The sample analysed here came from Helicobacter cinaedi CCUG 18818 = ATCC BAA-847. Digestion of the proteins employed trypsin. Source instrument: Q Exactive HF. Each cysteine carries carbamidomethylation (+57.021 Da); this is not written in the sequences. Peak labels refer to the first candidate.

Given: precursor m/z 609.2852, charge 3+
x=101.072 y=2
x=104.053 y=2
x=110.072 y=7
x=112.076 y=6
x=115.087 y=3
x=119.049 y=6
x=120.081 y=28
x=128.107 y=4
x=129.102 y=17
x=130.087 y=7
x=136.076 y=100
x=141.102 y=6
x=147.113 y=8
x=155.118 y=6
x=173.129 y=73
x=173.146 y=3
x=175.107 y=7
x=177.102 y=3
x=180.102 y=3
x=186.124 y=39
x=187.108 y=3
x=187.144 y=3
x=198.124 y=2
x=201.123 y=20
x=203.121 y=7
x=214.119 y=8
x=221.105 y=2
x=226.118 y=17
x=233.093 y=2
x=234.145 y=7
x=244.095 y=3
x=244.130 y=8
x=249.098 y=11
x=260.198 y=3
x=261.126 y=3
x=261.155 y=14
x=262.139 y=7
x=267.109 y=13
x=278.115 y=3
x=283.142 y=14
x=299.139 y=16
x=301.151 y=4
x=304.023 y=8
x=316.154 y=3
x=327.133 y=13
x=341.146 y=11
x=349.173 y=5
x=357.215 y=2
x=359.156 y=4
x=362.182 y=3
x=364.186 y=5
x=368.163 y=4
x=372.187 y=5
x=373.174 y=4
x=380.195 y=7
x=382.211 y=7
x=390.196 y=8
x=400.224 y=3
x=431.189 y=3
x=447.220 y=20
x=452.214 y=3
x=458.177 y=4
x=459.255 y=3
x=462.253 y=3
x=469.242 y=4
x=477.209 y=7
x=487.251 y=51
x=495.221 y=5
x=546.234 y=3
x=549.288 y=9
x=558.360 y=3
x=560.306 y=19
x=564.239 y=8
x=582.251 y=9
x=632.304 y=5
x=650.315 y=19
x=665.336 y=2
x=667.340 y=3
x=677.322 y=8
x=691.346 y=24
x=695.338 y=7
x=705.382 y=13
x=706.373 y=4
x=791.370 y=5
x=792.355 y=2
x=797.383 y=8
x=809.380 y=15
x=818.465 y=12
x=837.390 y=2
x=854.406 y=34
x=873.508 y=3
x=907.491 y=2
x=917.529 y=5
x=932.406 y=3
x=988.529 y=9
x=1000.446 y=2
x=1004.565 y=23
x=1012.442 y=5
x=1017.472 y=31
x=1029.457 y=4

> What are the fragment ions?
147.113 is y1+ +K | 262.139 is y2+ +D | 390.196 is y3+ +Q | 487.251 is y4+ +P | 244.130 is y4++ | 650.315 is y5+ +Y | 797.383 is y6+ +F | 854.406 is y7+ +G | 1017.472 is y8+ +Y | 267.109 is b2+ +EH | 380.195 is b3+ +L | 495.221 is b4+ +D | 582.251 is b5+ +S | 695.338 is b6+ +L | 809.380 is b7+ +N | 1029.457 is b9+ +YG | 129.102 is y1-H2O+ | 130.087 is y1-NH3+ | 372.187 is y3-H2O+ | 373.174 is y3-NH3+ | 469.242 is y4-H2O+ | 632.304 is y5-H2O+ | 1000.446 is y8-NH3+ | 249.098 is b2-H2O+ | 362.182 is b3-H2O+ | 477.209 is b4-H2O+ | 564.239 is b5-H2O+ | 677.322 is b6-H2O+ | 791.370 is b7-H2O+ | 792.355 is b7-NH3+ | 1012.442 is b9-NH3+ | 667.340 is a6+ | 198.124 is internal PQ-CO | 226.118 is internal PQ | 244.095 is internal QD | 261.126 is internal YP | 278.115 is internal NY | 341.146 is internal PQD | 368.163 is internal YGF | 101.072 is Q immonium | 110.072 is H immonium | 120.081 is F immonium | 136.076 is Y immonium

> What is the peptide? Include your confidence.
EHLDSLNYGFYPQDK [0.99]
Likely interfering peptide: SIYYMLGENK, charge 2, m/z 609.30; its peaks: 201.123 is b2+ | 261.155 is y2+ | 364.186 is b3+ | 447.220 is y4+ | 560.306 is y5+ | 691.346 is y6+